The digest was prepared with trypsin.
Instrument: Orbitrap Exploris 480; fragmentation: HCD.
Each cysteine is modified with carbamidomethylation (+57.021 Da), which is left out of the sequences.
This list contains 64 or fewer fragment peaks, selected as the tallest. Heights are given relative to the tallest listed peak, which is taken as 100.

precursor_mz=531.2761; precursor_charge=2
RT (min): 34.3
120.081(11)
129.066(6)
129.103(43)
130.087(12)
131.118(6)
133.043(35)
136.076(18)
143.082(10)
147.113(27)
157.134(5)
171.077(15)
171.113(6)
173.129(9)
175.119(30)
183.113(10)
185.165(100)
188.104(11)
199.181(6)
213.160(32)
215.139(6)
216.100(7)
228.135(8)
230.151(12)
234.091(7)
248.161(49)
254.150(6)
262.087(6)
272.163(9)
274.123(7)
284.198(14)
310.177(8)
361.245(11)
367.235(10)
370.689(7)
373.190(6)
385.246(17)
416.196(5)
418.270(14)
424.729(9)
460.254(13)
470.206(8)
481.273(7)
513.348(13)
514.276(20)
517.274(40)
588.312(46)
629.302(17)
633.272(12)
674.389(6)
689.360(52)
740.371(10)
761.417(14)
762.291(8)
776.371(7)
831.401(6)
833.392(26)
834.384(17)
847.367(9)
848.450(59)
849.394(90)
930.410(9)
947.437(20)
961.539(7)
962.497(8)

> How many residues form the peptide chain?
Peptide length = 10 residues.

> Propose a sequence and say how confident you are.
VLCTAGPTSR
Certainty: 99%

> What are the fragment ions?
{"immonium C(cam)": 133.043, "y1+": 175.119, "a2+": 185.165, "b2+": 213.160, "b3+": 373.190, "y8-H2O++": 416.196, "y4+": 460.254, "y5+": 517.274, "y6+": 588.312, "y7+": 689.360, "y8+": 849.394}
Probable second peptide in the scan: INGFDTHTR (2+), giving b2+ 228.135, y4+ 514.276, y5+ 629.302, y6+ 776.371, y7+ 833.392, y8+ 947.437